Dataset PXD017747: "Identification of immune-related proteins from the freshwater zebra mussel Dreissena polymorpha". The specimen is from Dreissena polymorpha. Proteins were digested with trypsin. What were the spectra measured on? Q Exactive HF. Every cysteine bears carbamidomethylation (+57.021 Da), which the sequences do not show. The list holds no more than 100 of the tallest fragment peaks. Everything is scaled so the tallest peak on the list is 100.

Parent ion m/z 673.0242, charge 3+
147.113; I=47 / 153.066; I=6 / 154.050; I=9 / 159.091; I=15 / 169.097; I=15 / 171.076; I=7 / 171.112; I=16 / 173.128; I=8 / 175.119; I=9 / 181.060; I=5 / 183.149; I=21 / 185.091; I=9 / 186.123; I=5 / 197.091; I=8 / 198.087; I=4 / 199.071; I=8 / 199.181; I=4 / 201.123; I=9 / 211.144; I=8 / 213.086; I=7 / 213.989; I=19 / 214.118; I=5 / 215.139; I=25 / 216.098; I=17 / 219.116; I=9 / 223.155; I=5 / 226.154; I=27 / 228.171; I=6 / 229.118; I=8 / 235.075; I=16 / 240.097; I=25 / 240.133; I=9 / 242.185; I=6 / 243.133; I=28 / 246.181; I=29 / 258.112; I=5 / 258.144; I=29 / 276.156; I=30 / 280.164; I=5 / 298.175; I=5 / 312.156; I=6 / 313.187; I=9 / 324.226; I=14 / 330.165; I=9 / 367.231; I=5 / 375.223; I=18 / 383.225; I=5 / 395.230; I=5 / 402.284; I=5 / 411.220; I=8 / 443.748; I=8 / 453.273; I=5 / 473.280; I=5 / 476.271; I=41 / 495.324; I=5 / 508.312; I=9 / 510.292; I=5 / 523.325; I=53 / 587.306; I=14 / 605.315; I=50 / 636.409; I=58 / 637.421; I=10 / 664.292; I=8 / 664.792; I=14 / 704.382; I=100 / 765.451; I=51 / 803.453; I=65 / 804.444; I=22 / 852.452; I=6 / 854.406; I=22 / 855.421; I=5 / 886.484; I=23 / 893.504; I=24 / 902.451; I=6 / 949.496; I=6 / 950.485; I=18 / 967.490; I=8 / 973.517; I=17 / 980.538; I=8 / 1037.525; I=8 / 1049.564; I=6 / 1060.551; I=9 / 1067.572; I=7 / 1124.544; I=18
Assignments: 147.11 [y1] | 173.13 [internal TV-CO] | 183.15 [internal PI-CO] | 185.09 [internal PS] | 198.09 [internal QS-H2O] | 201.12 [internal TV] | 211.14 [internal PI] | 215.14 [internal LE-CO] | 216.10 [internal QS] | 226.15 [b2] | 229.12 [internal VE] | 235.08 [internal SM[Oxidation]] | 243.13 [internal LE] | 258.14 [y2-H2O] | 276.16 [y2] | 280.16 [internal SPI-H2O] | 298.18 [internal SPI] | 312.16 [internal VET-H2O] | 313.19 [b3] | 324.23 [internal PIL] | 330.17 [internal VET] | 375.22 [y3] | 383.23 [b7++] | 395.23 [internal PSPI] | 453.27 [internal PILE] | 476.27 [y4] | 508.31 [internal PSPIL] | 523.33 [b5] | 587.31 [y5-H2O] | 605.32 [y5] | 636.41 [b6] | 704.38 [y6] | 765.45 [b7] | 803.45 [y7] | 886.48 [y8-CH4SO] | 893.50 [b8] | 950.49 [y8] | 973.52 [y9-CH4SO] | 980.54 [b9] | 1037.53 [y9] | 1049.56 [b10-H2O] | 1060.55 [y10-CH4SO] | 1067.57 [b10] | 1124.54 [y10]
Shortlist:
  KPSPILEQSSM[Oxidation]VVETVEK - 0.99
Modifications: oxidation on M11 | Formula: C87H149N21O31S | Mass error: +2.9 ppm | Backbone bonds with an ion: 15 of 17 | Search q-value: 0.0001 | Protein match: Filamin-A (DPMN_032751, A0A9D4RKE0) | Taxon: Dreissena polymorpha | Observed mass: 2016.051 Da